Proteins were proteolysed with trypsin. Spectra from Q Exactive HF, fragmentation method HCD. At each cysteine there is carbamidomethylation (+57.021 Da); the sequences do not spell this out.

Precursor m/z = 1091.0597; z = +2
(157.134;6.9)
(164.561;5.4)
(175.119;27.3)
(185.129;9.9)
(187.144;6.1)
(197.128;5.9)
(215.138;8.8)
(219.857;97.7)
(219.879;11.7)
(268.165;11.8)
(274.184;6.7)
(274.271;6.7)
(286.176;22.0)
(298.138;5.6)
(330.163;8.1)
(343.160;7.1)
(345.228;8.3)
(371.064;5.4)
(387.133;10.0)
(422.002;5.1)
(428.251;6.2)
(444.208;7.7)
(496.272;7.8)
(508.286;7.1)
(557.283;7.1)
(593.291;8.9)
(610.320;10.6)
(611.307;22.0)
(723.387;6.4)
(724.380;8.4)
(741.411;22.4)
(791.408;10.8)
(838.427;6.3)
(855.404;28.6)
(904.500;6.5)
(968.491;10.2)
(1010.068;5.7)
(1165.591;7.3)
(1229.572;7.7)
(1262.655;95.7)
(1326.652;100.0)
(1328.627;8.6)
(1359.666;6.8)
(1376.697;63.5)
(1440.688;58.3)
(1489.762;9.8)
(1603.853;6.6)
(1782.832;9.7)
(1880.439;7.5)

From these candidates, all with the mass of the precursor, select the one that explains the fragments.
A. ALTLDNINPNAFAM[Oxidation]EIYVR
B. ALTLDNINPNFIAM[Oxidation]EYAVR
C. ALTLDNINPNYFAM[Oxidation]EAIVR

Candidate B. b and y ions with a match: 8 for A, 12 for B and 9 for C.

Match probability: 99%
Fragment assignments: 175.119 (y1); 274.184 (y2); 345.228 (y3); 508.286 (y4); 855.404 (y7); 968.491 (y8); 1326.652 (y11); 1440.688 (y12); 1782.832 (y15); 185.129 (b2); 286.176 (b3); 741.411 (b7); 791.408 (y7-64); 1165.591 (y10-64); 1262.655 (y11-64); 1376.697 (y12-64); 268.165 (b3-18); 496.272 (b5-18); 610.320 (b6-18); 611.307 (b6-17); 724.380 (b7-17); 838.427 (b8-17); 157.134 (a2); 187.144 (LT-28 internal); 197.128 (LT-18 internal); 215.138 (LT internal); 330.163 (TLD internal); 343.160 (LDN internal); 444.208 (TLDN internal)